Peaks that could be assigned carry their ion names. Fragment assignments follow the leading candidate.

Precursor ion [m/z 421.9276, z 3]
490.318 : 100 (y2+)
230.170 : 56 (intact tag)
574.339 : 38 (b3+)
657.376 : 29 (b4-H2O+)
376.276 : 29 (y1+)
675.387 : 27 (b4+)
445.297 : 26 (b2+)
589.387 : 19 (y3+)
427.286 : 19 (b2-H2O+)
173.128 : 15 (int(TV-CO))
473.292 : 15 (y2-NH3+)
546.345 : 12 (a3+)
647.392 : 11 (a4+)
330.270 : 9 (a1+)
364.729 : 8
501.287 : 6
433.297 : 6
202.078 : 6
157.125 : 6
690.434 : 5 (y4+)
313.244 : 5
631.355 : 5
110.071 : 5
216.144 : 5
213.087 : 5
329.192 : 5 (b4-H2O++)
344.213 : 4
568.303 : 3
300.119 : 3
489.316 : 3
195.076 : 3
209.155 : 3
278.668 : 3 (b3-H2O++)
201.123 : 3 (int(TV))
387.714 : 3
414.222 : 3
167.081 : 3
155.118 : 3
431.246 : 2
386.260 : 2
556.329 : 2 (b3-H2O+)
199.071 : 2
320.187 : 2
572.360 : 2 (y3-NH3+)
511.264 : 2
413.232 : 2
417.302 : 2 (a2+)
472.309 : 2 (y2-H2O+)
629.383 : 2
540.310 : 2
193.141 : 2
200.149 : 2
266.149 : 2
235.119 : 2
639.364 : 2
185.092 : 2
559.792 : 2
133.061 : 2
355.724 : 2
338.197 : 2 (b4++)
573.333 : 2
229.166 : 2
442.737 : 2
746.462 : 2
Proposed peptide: K(tmt)SETVNK(tmt)
Match probability: 0.70
Alternative assignments: (tmt)-KSETVNK(tmt) 0.15; other 0.15
Same sequence; the site is what is uncertain.
Precursor neutral mass: 1262.761 Da

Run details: Taxon: Chryseobacterium sp. P567. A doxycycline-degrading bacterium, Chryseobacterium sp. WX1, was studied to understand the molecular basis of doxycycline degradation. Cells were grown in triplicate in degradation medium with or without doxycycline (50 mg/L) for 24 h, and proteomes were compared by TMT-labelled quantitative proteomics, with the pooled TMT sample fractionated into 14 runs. Recorded for this sample: strain: WX1; material: cells; time: 24 h; medium: doxycycline degradation medium. Proteins were digested with trypsin. Fragment spectra were generated by HCD and measured on Orbitrap Exploris 480.